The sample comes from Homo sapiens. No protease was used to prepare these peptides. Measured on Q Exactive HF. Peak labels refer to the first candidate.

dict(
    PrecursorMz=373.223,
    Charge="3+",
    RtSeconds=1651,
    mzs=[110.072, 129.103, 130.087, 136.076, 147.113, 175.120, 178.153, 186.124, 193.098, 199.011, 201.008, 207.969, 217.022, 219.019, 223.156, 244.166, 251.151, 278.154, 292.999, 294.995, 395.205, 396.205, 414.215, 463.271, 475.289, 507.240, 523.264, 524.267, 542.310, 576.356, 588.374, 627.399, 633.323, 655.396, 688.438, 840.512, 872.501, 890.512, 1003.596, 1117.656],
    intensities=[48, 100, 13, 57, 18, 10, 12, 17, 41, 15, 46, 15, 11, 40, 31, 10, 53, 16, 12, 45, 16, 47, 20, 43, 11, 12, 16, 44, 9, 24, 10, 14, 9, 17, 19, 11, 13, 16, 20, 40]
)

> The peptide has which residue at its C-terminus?
K, lysine.

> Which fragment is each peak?
129.103 -> y(1)-H2O, 136.076 -> immonium Y, 251.151 -> b(2), 110.072 -> immonium H, 396.205 -> b(3)-H2O, 463.271 -> y(4), 1117.656 -> p, 223.156 -> a(2), 576.356 -> y(5), 414.215 -> b(3), 147.113 -> y(1), 655.396 -> b(5), 278.154 -> y(2), 627.399 -> a(5), 130.087 -> y(1)-NH3, 840.512 -> b(7), 542.310 -> b(4)

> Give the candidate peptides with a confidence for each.
HLYKLGKMK - high, 99%